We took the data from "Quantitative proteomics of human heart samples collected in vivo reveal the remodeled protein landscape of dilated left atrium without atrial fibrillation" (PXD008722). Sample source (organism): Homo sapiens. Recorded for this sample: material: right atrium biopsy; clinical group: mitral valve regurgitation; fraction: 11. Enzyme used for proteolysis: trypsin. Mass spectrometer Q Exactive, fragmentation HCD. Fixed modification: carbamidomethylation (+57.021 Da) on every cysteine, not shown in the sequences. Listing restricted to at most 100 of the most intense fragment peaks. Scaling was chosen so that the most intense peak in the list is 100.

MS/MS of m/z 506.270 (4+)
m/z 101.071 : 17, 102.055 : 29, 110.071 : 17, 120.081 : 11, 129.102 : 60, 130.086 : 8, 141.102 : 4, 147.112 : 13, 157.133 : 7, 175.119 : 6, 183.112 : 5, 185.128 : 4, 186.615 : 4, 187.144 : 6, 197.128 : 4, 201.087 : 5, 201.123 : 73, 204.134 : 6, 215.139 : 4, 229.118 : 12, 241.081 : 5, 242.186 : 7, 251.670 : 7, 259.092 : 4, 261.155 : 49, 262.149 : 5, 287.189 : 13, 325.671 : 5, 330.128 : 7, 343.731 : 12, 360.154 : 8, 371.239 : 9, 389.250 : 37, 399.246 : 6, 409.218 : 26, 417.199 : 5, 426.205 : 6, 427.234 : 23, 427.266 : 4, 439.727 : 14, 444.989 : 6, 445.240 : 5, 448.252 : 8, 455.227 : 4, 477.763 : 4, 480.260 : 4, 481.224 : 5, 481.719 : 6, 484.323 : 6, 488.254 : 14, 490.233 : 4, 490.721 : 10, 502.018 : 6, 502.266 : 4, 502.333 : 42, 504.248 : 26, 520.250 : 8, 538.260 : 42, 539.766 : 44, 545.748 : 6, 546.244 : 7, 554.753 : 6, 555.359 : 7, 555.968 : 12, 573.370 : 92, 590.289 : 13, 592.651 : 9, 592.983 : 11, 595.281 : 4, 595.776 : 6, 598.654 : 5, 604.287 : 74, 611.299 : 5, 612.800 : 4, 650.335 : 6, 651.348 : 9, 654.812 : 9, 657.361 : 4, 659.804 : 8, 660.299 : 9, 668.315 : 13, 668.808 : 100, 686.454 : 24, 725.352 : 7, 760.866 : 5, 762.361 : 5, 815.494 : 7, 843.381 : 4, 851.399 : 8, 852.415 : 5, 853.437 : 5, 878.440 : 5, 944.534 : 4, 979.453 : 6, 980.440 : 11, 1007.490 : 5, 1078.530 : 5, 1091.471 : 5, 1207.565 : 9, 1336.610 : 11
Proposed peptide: DLQHRLDEAEQ[Deamidated]LALKGGK - 0.50; DLQHRLDEAEQ[Deamidated]IALKGGK - 0.50
Precursor neutral mass: 2021.051 Da
Fragment matches (top candidate): 101.07 immonium Q; 102.06 immonium E; 110.07 immonium H; 129.10 y1-H2O+; 130.09 y1-NH3+; 147.11 y1+; 157.13 int LA-CO; 185.13 int LA; 186.62 y4-NH3++; 201.09 int EA; 201.12 a2+; 204.13 y2+; 229.12 b2+; 241.08 int EQ[Deamidated]-H2O; 242.19 int LK; 251.67 y5++; 259.09 int EQ[Deamidated]; 261.16 y3+; 287.19 y6++; 325.67 b5++; 330.13 int EAE; 343.73 y7++; 371.24 y4-H2O+; 389.25 y4+; 439.73 b7++; 502.02 precursor-NH3++++; 502.27 precursor-NH3++++ M+1; 502.33 y5+; 504.25 b8++; 539.77 b9++; 555.97 y15+++; 573.37 y6+; 595.28 b10-H2O++; 595.78 b10-NH3++; 598.65 y16+++; 604.29 b10++; 650.34 b5+; 659.80 b11-H2O++; 660.30 b11-NH3++; 668.81 b11++; 686.45 y7+; 725.35 b12++; 760.87 b13++; 815.49 y8+; 878.44 b7+; 944.53 y9+; 1007.49 b8+; 1078.53 b9+; 1207.57 b10+; 1336.61 b11+